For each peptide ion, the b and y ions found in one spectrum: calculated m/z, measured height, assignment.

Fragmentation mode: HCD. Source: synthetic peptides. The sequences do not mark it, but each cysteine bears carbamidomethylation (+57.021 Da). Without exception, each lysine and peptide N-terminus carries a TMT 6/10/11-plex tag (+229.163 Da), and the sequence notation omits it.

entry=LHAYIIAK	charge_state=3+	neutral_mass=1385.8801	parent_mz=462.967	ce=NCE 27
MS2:
#1 240.660, 130 b2^2
#2 276.179, 320 b3^2
#3 280.702, 40 y3^2
#4 343.254, 30 b1
#5 357.710, 910 b4^2
#6 376.276, 410 y1
#7 414.252, 460 b5^2
#8 447.313, 1000 y2
#9 470.795, 40 b6^2
#10 480.313, 160 b2
#11 551.350, 350 b3
#12 560.397, 760 y3
#13 673.481, 190 y4
#14 714.414, 360 b4
#15 827.498, 200 b5
#16 836.544, 30 y5

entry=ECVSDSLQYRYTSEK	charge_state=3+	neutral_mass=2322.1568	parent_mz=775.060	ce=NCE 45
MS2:
#1 359.213, 540 b1
#2 376.276, 1000 y1
#3 505.318, 180 y2
#4 519.243, 640 b2
#5 592.350, 270 y3
#6 618.312, 270 b3
#7 693.398, 250 y4
#8 705.344, 200 b4
#9 752.404, 90 y10^2
#10 820.371, 840 b5
#11 856.461, 210 y5
#12 907.403, 490 b6
#13 1020.487, 180 b7
#14 1148.546, 160 b8

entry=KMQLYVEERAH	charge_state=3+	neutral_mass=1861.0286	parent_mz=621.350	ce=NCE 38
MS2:
#1 156.077, 1000 y1
#2 227.114, 110 y2
#3 294.218, 140 b1^2
#4 359.738, 90 b2^2
#5 383.215, 60 y3
#6 423.767, 350 b3^2
#7 480.309, 260 b4^2
#8 512.258, 130 y4
#9 561.841, 250 b5^2
#10 587.428, 70 b1
#11 611.375, 140 b6^2
#12 641.300, 50 y5
#13 675.896, 140 b7^2
#14 718.469, 20 b2
#15 846.527, 40 b3
#16 903.432, 90 y7
#17 1016.516, 40 y8
#18 1144.575, 20 y9
#19 1275.615, 20 y10